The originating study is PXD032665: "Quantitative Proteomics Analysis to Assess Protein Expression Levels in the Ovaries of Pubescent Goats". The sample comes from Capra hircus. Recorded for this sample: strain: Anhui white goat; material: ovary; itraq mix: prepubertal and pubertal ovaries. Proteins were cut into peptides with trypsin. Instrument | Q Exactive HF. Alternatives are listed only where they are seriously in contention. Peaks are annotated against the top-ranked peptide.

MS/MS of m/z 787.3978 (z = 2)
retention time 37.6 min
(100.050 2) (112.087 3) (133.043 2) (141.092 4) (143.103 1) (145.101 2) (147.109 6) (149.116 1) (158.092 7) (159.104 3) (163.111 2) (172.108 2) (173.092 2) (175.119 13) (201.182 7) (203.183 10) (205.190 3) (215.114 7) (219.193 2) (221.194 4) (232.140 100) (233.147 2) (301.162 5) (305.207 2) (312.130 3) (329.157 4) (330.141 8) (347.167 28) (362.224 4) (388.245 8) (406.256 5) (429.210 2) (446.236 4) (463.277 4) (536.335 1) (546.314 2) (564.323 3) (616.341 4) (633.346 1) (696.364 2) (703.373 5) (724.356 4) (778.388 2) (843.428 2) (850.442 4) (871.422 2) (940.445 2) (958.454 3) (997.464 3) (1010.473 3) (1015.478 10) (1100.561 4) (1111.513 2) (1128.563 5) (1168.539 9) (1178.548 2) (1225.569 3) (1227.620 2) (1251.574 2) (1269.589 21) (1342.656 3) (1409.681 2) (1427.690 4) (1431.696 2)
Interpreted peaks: y1 +R = 175.119; y2 +G = 232.140; y3 +N(+0.98) = 347.167; y4 +V = 446.236; y6 +GL = 616.341; y7 +S = 703.373; y8 +F = 850.442; y9 +C(+57.02) = 1010.473; y10 +T = 1111.513; y11 +G = 1168.539; b1 +(+304.21)-T = 406.256; b2 +G = 463.277; b3 +T = 564.323; b4 +C(+57.02) = 724.356; b5 +F = 871.422; b6 +S = 958.454; b7 +G = 1015.478; b8 +L = 1128.563; b9 +V = 1227.620; b10 +N(+0.98) = 1342.656; y1-NH3 = 158.092; y2-NH3 = 215.114; y3-H2O = 329.157; y3-NH3 = 330.141; y4-NH3 = 429.210; b3-H2O = 546.314; b6-H2O = 940.445; b7-H2O = 997.464; a3 = 536.335; a4 = 696.364; a5 = 843.428; a8 = 1100.561; parent-H2O++ = 778.388; imm(R-NH3) = 112.087; imm(C(cam)) = 133.043
Top hit: (+304.21)-TGTC(+57.02)FSGLVN(+0.98)GR
Conf.: secure, 99%
Other possibilities: -
Molecular formula: C59[13C]7H108N19[15N]O22S
Monoisotopic mass: 1572.7873 Da
Error: -4.0 ppm
Bonds covered: 11 of 11
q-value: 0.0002
Observed mass: 1572.781 Da